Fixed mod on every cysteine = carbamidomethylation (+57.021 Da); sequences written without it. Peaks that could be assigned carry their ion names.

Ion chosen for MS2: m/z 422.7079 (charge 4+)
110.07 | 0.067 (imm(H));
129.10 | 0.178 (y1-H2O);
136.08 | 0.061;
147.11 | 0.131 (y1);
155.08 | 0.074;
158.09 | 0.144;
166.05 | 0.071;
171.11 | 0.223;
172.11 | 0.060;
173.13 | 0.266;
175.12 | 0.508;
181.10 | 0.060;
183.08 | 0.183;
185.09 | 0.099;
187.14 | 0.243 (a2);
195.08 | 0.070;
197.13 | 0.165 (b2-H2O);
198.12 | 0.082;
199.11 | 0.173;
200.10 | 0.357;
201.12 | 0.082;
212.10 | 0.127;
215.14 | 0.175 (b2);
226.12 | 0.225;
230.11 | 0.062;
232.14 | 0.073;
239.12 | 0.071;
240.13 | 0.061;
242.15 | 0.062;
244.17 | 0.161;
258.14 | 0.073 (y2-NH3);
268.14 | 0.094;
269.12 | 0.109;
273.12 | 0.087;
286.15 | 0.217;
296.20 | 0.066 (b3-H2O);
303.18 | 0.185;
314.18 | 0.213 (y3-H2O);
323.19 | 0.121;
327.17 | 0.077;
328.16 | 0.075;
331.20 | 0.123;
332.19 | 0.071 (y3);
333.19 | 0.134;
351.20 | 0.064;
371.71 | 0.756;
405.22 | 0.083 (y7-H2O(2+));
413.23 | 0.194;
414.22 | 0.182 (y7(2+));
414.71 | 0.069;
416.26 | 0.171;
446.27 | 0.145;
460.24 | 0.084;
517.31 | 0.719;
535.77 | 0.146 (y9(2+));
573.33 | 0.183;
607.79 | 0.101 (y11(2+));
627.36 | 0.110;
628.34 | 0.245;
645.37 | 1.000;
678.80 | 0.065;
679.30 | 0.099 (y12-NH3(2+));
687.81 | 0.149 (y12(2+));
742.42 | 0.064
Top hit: ITVCGSNEETHKGQK
ID confidence: very high, 99%
PTMs: only the fixed ones
Molecular formula: C68H114N22O26S
Backbone bonds with an ion: 7 of 14
Organism: Mytilus galloprovincialis
Observed mass: 1686.802 Da
Order not shown by the fragments: I1-T2, G5-S6, N7-E8, E9-K12, G13-Q14

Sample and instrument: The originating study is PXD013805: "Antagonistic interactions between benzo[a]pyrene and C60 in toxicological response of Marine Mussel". Taxon: Mytilus galloprovincialis. Experimental condition: material: digestive gland. Enzyme used for proteolysis: trypsin. Analysis was carried out on LTQ Orbitrap Velos.